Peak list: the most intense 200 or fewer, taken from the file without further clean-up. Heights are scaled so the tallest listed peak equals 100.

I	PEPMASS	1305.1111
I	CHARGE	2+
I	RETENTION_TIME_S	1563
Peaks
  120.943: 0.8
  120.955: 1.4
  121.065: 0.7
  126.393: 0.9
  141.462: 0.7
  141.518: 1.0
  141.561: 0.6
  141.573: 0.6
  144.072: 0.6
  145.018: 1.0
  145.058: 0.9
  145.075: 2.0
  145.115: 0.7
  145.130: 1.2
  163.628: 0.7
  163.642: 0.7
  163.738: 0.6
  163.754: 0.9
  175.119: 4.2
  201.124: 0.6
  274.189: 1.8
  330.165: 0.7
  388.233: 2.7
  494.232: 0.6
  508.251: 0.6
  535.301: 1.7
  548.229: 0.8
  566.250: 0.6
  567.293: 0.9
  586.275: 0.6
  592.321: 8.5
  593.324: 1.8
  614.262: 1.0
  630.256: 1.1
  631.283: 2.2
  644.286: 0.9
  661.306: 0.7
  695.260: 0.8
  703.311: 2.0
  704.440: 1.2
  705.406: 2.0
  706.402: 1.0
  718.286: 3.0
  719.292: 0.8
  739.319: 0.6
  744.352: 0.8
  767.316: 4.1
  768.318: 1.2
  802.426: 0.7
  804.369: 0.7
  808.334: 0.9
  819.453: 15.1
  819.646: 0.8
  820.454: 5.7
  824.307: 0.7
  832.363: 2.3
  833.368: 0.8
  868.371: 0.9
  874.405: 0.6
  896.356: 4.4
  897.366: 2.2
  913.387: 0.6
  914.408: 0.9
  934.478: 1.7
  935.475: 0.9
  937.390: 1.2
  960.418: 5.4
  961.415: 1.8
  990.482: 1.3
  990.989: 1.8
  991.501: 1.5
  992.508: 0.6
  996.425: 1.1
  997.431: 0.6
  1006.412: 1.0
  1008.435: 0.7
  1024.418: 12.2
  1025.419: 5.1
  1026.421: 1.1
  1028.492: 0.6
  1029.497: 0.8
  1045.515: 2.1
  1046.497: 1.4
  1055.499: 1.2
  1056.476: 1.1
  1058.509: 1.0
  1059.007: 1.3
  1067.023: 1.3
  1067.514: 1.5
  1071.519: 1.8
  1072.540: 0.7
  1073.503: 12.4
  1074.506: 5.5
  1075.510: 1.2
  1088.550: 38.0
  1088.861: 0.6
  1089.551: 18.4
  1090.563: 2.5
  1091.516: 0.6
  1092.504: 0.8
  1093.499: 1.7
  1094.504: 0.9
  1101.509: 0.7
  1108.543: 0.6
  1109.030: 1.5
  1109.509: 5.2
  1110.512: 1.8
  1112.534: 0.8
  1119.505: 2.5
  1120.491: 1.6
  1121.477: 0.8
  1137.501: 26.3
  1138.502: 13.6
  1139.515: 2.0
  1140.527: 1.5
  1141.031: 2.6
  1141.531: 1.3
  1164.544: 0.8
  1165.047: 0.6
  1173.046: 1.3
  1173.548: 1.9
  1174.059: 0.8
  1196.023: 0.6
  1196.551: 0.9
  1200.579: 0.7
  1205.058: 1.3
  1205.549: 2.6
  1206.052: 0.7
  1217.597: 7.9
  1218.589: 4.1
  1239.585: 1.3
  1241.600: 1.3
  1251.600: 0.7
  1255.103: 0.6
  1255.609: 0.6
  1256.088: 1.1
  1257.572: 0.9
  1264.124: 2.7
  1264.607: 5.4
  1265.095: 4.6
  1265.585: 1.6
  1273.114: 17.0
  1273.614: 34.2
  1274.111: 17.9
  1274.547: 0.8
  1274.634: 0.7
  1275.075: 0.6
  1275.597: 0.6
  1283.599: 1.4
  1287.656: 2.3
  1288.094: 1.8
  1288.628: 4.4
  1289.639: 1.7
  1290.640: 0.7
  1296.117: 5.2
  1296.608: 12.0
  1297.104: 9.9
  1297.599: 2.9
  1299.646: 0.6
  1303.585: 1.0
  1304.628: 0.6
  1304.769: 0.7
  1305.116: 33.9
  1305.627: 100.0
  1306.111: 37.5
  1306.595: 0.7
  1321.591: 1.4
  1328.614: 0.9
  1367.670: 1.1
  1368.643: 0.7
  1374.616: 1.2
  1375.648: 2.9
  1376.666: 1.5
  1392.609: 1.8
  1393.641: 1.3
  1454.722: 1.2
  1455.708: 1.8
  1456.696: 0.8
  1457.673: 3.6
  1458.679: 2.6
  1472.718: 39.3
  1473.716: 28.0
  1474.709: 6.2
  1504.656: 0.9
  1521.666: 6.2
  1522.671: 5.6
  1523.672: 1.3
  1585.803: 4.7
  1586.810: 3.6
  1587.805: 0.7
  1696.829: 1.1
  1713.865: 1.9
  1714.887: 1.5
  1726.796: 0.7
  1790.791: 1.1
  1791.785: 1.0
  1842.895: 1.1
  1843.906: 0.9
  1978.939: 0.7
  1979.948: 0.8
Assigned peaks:
1305.627 → precursor^2+i
1472.718 → y14
1088.550 → y10
1305.116 → precursor^2
1473.716 → y14+i
1137.501 → b9
1089.551 → y10+i
819.453 → y7
1138.502 → b9+i
1024.418 → b8
1296.608 → precursor-17^2
1297.104 → precursor-17^2+i
592.321 → y5
1217.597 → y11
1521.666 → b13
1474.709 → y14+2i
820.454 → y7+i
1522.671 → b13+i
1109.509 → a9
1296.117 → precursor-18^2
1025.419 → b8+i
1585.803 → y15
1288.628 → y12
896.356 → b7
175.119 → y1
767.316 → b6
1586.810 → y15+i
1375.648 → y13
1297.599 → precursor-17^2+2i
388.233 → y3
1205.549 → y21^2+i
1090.563 → y10+2i
1119.505 → b9-18
897.366 → b7+i
1139.515 → b9+2i
705.406 → y6
1713.865 → y16
274.189 → y2
1392.609 → b12
1110.512 → a9+i
593.324 → y5+i
990.989 → y18^2+i
1071.519 → y10-17
1455.708 → y14-17
1289.639 → y12+i
934.478 → y8
535.301 → y4
1120.491 → b9-17
1140.527 → b9+3i
1321.591 → b11
1205.058 → y21^2
1523.672 → b13+2i
990.482 → y18^2
768.318 → b6+i
1454.722 → y14-18
1374.616 → b12-18
1790.791 → b16
630.256 → b5
996.425 → a8
1842.895 → y17
1696.829 → y16-17
1026.421 → b8+2i
1791.785 → b16+i
1006.412 → b8-18
1196.551 → y21-17^2
935.475 → y8+i
1843.906 → y17+i
1504.656 → b13-17
802.426 → y7-17
1206.052 → y21^2+2i
661.306 → b11^2
1200.579 → y11-17
330.165 → b3
1290.640 → y12+2i
1587.805 → y15+2i
508.251 → int. HEQL
739.319 → a6
201.124 → b2
997.431 → a8+i
Possible identities:
  TVEM[+31.9898]HHEQLPSAEPGDNIGFNVR (confidence 90%)
Modifications: dioxidation on M4
Precursor mass error: +3.8 ppm
Explained intensity: 65%
From protein: Elongation factor 1-alpha (tuf, Q6LXI1)

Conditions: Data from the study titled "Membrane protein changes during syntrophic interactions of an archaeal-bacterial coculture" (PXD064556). Species listed for the study: Nitratidesulfovibrio vulgaris str. Hildenborough and Methanococcus maripaludis S2. Experimental condition: treatment: monoculture; material: whole cells; medium: CCMA medium, anaerobic, 37 °C; time: stationary phase. Proteins were proteolysed with trypsin. MS2 spectra: HCD, acquired on Orbitrap Exploris 480.